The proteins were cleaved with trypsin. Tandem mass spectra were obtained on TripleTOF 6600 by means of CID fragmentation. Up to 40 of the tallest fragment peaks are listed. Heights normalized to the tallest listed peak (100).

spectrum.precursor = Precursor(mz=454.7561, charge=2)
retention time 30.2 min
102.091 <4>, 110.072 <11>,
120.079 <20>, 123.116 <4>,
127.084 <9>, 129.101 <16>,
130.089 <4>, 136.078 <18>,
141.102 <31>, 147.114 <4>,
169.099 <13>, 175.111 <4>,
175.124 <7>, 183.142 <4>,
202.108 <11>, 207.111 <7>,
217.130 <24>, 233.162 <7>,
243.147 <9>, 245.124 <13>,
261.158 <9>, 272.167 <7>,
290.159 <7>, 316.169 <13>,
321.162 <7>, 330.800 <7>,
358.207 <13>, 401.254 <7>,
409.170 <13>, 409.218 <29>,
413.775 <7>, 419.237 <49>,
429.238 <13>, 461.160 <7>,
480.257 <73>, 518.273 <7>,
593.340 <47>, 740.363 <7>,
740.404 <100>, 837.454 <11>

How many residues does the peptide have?
It contains 8 residues.

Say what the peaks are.
120.079: imm F; 136.078: imm Y; 141.102: a(2); 169.099: b(2); 261.158: int. FI; 316.169: b(3); 321.162: y(2)-NH3; 409.218: y(3); 419.237: y(7)++; 480.257: y(4); 593.340: y(5); 740.404: y(6); 837.454: y(7)

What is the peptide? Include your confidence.
APFIAAYR [0.99]

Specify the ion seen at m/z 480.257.
m/z 480.257: y(4), the last 4 residues (AAYR), charge 1+.

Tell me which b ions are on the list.
b2 and b3.